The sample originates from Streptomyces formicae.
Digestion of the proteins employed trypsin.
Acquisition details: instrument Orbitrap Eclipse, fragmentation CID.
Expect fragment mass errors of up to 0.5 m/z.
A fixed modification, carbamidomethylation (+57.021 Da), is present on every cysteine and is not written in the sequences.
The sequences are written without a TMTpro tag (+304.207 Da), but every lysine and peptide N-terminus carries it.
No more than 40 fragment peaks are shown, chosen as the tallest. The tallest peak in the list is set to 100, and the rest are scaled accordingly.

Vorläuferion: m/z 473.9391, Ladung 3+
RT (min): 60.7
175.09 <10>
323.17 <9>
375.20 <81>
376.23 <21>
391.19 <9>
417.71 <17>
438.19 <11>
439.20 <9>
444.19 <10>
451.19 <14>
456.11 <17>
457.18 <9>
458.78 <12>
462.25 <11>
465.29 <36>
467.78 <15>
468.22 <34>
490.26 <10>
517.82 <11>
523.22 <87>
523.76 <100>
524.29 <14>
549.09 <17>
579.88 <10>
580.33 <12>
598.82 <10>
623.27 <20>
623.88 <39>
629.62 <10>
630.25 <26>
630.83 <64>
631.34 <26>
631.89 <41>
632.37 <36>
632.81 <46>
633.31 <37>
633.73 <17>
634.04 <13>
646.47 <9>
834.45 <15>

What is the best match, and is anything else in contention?
RPSWVDLSR
Probability: 0.95

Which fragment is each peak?
175.09: y1, 323.17: b3++, 375.20: y3, 376.23: y3 13C, 468.22: precursor-H2O+++, 490.26: y4, 523.76: b6++, 579.88: b7++, 623.27: b8++